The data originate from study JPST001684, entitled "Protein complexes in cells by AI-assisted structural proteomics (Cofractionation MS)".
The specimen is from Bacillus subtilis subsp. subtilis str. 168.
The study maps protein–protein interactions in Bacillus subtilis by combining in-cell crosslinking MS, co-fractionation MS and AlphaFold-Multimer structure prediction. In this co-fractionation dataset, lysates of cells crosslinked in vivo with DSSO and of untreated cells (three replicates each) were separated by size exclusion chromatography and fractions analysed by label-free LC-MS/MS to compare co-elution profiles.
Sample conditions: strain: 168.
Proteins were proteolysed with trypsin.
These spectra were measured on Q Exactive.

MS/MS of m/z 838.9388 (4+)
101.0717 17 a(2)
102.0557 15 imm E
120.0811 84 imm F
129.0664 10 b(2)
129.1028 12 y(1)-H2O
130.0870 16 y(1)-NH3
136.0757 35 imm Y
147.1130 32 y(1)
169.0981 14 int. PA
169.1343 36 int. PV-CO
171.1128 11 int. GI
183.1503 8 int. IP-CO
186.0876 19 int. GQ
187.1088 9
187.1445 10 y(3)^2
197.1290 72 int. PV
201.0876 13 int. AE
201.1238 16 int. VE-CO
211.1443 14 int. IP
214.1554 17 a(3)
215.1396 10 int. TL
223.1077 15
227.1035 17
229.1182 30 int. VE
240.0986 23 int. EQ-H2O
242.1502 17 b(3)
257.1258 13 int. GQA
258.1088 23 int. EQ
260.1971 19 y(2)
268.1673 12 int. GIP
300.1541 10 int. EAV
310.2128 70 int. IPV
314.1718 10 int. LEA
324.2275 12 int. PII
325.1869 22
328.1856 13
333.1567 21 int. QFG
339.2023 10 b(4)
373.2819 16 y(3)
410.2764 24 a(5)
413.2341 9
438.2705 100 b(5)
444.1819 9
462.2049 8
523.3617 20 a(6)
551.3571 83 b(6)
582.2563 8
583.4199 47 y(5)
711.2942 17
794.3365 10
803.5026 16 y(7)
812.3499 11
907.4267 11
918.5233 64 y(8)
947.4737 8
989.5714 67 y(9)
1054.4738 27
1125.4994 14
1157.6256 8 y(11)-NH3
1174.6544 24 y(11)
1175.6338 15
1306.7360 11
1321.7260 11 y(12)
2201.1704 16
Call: AGIPVIPGSDGPAETLEAVEQFGQAN[Deamidated]GYPIIIK
Certainty: fairly high
Next best: none in contention
PTMs: deamidation on N26; Mass error: +0.7 ppm; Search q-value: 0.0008; Protein: Pyruvate carboxylase (pyc, Q9KWU4); Protein positions: 131-163; Observed mass: 3351.726 Da; Order not fixed by the main ion series: A1-G2, P7-Q21, G23-Q24, G27-Y28, P29-I30